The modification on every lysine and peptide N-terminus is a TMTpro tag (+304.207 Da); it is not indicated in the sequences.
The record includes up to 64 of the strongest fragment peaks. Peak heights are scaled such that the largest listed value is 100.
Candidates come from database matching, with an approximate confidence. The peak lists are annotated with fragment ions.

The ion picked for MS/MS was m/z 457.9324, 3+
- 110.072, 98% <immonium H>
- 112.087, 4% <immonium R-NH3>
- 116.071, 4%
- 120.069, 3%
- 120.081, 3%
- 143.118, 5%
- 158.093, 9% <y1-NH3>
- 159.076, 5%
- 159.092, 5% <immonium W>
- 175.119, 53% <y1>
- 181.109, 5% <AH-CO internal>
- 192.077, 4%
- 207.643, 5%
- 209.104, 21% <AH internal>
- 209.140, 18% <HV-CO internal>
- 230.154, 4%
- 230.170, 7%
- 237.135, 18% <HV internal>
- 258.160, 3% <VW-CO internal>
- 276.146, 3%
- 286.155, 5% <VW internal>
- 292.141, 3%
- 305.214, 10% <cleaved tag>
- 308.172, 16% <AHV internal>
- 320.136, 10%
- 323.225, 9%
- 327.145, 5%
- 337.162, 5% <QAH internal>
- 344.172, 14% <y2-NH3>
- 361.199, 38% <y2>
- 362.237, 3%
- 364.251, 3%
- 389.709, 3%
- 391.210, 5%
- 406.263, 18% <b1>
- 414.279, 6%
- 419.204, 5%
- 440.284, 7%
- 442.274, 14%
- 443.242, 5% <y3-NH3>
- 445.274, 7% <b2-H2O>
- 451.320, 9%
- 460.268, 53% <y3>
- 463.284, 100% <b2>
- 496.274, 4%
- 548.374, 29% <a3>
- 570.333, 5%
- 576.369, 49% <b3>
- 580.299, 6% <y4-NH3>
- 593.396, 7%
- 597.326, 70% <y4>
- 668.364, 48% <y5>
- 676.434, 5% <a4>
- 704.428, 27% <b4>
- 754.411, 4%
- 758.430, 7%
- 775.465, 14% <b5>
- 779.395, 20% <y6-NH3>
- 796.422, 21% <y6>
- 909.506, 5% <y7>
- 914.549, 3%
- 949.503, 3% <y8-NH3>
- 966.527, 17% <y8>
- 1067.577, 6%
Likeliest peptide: TGLQAHVWR, 0.99
Modified residues: only the fixed ones
Elemental formula: C56[13C]7H99N17[15N]2O15
Precursor error: +0.7 ppm
Protein: Synaptopodin 2-like protein (SYNPO2L, Q9H987)
Location: 963-971
Species: Homo sapiens
Measured neutral mass: 1370.775 Da
Stretches of unproven order: none

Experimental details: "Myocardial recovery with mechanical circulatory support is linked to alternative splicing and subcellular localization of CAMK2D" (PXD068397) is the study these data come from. This sample is of Homo sapiens origin. Protein cleavage by trypsin. The peptides were measured on Q Exactive HF-X. Fragment m/z values are singly charged equivalents where a charge could be assigned, and as recorded otherwise.